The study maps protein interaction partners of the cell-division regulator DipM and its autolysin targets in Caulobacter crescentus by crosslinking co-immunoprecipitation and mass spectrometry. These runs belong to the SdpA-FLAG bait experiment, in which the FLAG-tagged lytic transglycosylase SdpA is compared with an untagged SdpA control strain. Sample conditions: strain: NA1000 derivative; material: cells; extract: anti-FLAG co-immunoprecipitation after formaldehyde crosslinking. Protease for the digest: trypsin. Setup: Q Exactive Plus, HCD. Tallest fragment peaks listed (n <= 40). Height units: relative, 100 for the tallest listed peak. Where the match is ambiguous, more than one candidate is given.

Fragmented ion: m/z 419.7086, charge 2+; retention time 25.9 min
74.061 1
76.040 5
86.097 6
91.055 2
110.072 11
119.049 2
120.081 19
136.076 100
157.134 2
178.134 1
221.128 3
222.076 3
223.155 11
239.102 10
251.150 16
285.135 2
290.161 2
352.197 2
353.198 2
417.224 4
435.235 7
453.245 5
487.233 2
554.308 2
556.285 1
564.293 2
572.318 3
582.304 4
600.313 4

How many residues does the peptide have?
Residues: 7.

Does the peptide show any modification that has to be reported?
Negative.

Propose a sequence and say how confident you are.
HITTFYG
How sure: very high

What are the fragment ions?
{"y1": 76.040, "y2": 239.102, "b2": 251.150, "b3": 352.197, "b4": 453.245, "b5": 600.313, "b4-18": 435.235, "b5-18": 582.304, "a2": 223.155, "a5": 572.318, "imm(T)": 74.061, "imm(L/I)": 86.097, "imm(H)": 110.072, "imm(F)": 120.081, "imm(Y)": 136.076}

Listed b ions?
b2, b3, b4 and b5.